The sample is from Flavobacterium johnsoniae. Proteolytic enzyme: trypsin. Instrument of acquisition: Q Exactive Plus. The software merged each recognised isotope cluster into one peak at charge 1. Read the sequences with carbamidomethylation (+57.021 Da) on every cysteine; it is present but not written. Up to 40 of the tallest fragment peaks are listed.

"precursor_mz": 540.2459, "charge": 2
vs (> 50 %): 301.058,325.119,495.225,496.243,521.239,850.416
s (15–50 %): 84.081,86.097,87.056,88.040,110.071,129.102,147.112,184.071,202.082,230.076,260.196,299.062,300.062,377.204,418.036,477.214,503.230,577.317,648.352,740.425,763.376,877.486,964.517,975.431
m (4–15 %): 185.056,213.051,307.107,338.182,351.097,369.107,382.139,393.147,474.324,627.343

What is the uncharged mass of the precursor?
The value is 1078.477 Da, the product of (m/z − 1.00728) and 2.

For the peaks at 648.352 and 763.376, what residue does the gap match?
The match is aspartate (D): gap 115.024, residue mass 115.027.

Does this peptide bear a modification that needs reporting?
No modifications to list.

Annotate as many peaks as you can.
84.08 immonium K-NH3, 86.10 immonium L/I, 87.06 a1, 88.04 immonium D, 129.10 y1-H2O, 147.11 y1, 202.08 a2, 213.05 b2-NH3, 230.08 b2, 377.20 y3, 577.32 y5, 648.35 y6, 763.38 y7, 850.42 y8

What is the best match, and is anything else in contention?
NDSDASLTEK
Est. probability: 0.99
Next best: none found

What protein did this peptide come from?
Alpha-amlyase (BKM63_07970, A0A1J7BVZ2), residues 145 to 154; the same sequence is also encoded elsewhere (other genes: 1).

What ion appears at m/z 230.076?
m/z 230.076 represents b2, namely the first 2 residues (ND), charge 1+.

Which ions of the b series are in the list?
b2.

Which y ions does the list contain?
y1, y3, y5, y6, y7 and y8.